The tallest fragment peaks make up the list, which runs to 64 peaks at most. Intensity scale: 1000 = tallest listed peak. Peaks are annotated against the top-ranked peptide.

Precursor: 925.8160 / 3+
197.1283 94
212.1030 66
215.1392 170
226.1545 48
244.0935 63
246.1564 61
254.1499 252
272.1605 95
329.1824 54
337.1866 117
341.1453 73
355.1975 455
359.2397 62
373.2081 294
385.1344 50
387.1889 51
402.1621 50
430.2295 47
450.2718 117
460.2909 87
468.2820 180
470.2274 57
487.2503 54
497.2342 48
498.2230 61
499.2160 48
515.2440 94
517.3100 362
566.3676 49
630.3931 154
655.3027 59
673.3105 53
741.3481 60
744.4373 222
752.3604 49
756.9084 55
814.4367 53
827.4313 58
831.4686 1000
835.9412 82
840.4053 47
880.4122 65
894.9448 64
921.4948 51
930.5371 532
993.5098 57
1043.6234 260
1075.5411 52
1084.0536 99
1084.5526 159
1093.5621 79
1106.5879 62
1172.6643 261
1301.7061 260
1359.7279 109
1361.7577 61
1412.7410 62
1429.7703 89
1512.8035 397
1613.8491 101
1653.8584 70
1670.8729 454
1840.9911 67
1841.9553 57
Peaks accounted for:
- y2 +AR, 246.1564
- y3 +I, 359.2397
- y4 +T, 460.2909
- y5 +G, 517.3100
- y6 +L, 630.3931
- y7 +N, 744.4373
- y8 +S, 831.4686
- y9 +V, 930.5371
- y10 +L, 1043.6234
- y11 +E, 1172.6643
- y12 +E, 1301.7061
- y13 +Q, 1429.7703
- b3 +GTI, 272.1605
- b4 +T, 373.2081
- y8-NH3, 814.4367
- y13-NH3, 1412.7410
- y14-H2O, 1512.8035
- y14-H2O^2, 756.9084
- b3-H2O, 254.1499
- b4-H2O, 355.1975
- b5-H2O, 468.2820
- internal TI-H2O, 197.1283
- internal TI, 215.1392
- internal TGIG, 329.1824
- internal QD[+57.0215]T, 402.1621
- internal TIQD[+57.0215], 515.2440
Call: GTITIQD[+57.0215]TGIGMTQEELVSNLGTIAR, probability 0.30; alternatively GTITIQDTGIGM[+57.0215]TQEELVSNLGTIAR, probability 0.20

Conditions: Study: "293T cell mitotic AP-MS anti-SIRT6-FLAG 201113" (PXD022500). Species sampled: Homo sapiens. Peptides were generated by digestion with trypsin. The peptide ions were fragmented by HCD; the mass spectrometer was Q Exactive HF.